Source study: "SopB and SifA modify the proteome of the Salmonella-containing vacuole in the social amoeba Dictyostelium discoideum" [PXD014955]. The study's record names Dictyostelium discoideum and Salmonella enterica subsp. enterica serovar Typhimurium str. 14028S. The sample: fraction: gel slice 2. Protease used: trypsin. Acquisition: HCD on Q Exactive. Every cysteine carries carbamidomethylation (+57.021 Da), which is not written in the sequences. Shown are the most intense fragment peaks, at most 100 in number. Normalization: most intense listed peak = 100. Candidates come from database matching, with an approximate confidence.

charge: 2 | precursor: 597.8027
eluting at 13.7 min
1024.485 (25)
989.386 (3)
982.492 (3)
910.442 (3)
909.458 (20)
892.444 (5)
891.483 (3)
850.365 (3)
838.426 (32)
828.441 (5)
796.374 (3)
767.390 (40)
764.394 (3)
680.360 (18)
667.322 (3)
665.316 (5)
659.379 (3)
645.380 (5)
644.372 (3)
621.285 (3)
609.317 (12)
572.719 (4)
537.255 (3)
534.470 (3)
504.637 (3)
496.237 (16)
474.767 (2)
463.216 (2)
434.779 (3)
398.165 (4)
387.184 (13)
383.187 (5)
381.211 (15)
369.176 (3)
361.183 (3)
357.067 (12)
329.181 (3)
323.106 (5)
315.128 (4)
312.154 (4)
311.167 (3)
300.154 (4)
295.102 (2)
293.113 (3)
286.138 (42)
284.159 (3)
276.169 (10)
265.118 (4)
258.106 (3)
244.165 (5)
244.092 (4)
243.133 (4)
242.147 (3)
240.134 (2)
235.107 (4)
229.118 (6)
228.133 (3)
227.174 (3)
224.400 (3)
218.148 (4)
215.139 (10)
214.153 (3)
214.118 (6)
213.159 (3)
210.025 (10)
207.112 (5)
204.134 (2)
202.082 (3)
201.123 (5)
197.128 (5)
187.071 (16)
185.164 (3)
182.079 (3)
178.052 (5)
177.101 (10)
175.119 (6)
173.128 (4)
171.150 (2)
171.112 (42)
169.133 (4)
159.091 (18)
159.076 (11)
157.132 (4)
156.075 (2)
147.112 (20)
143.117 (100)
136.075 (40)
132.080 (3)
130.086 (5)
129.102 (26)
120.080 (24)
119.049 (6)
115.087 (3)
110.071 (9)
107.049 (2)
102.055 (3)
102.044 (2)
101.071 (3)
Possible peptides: {"GLDAASALDYAK": 0.99}
Monoisotopic mass: 1193.5928 Da; Error: -1.6 ppm; Share of listed intensity explained: 63%; Backbone bonds with an ion: 10 of 11; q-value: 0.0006; Observed mass: 1193.591 Da; Stretches of unproven order: G1-L2
Peak assignments: a2 (143.117) | b3 (286.138) | b2 (171.112) | y7 (767.390) | Imm-Y (136.075) | y8 (838.426) | y1-18 (129.102) | y10 (1024.485) | y1 (147.112) | y9 (909.458) | y6 (680.360) | y4 (496.237) | int(DA) (187.071) | y3 (381.211) | int(SALD) (387.184) | y5 (609.317) | int(AS) (159.076) | int(LD) (229.118) | int(YA-28) (207.112) | y2-17 (201.123) | y9-17 (892.444) | y1-17 (130.086) | int(YA) (235.107) | int(LDA) (300.154) | y2 (218.148) | b9-18 (796.374) | int(DAA) (258.106) | int(ALDY) (463.216)